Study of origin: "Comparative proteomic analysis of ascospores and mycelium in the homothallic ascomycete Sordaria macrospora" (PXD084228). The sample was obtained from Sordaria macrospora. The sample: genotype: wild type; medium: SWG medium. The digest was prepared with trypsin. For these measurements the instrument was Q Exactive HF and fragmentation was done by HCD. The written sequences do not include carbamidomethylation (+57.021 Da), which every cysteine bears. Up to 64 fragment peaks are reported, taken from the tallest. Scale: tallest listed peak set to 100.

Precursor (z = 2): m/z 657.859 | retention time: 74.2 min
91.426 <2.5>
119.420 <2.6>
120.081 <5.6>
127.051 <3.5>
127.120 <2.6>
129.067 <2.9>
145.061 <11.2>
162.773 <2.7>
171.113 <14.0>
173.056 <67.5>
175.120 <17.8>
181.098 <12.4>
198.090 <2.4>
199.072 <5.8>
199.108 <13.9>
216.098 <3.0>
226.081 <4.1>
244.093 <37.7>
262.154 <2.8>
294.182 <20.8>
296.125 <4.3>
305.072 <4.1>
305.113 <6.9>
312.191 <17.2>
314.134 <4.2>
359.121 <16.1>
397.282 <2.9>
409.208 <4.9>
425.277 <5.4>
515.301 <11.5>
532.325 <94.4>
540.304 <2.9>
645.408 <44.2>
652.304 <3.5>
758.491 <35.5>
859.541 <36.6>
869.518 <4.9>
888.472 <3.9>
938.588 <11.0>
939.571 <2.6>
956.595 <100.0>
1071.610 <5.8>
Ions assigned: {"175.12": "y1", "532.33": "y4", "645.41": "y5", "758.49": "y6", "859.54": "y7", "956.60": "y8", "173.06": "b2", "244.09": "b3", "359.12": "b4", "515.30": "y4-NH3", "938.59": "y8-H2O", "939.57": "y8-NH3", "226.08": "b3-H2O", "145.06": "a2", "216.10": "a3", "129.07": "int(GA)", "171.11": "int(PT-CO)", "181.10": "int(PT-H2O)", "199.11": "int(PT)", "294.18": "int(PTL-H2O)", "296.13": "int(DPT-H2O)", "312.19": "int(PTL)", "314.13": "int(DPT)", "425.28": "int(PTLL)", "120.08": "F immonium"}
Likeliest peptide: DGADPTLLPLFR
Chance of being right: 99%
PTMs: none; Formula: C60H95N15O18; Explained intensity: 90%; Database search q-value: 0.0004; Protein match: EF-hand domain-containing protein (SMACR_04280, A0A8S9A3X5); Residues: 149-160; Residues the ladder does not order: D1-G2, P9-F11